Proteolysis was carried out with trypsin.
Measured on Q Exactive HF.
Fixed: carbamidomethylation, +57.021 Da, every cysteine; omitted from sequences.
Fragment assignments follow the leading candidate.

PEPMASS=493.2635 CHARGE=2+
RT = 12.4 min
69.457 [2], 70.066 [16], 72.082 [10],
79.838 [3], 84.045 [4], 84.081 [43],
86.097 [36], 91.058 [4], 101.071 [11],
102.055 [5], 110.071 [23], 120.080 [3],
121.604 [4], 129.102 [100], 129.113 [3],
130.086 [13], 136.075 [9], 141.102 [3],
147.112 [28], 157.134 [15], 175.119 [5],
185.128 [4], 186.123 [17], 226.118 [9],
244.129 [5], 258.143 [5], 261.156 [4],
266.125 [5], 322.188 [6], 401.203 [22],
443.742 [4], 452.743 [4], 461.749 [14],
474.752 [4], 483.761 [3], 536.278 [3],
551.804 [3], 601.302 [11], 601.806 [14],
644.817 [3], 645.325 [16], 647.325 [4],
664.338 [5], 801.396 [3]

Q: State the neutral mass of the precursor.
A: In daltons, 984.512, from (m/z − 1.00728) × 2.

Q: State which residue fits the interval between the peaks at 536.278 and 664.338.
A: Measured gap 128.060 versus residue mass 128.059: a match to glutamine (Q).

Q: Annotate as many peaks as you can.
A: 147.112: y1, 261.156: y2, 536.278: y4, 664.338: y5, 801.396: y6, 401.203: y6(2+), 185.128: b2, 322.188: b3, 129.102: y1-18, 130.086: y1-17, 244.129: y2-17, 157.134: a2, 84.045: immonium Q-17, 84.081: immonium K-17, 86.097: immonium L/I, 101.071: immonium Q, 110.071: immonium H, 120.080: immonium F

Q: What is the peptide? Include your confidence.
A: ALHQFQNK
Certainty: 99%
Alternatives: n/a

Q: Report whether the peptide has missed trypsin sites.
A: No missed sites.

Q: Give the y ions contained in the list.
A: y1, y2, y4, y5 and y6.

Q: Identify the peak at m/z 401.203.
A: m/z 401.203 is y6(2+): the last 6 residues (HQFQNK), charge 2+.

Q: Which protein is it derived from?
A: GB1/RHD3-type G domain-containing protein (100123659, A0A7M7QWV9), residues 495 to 502.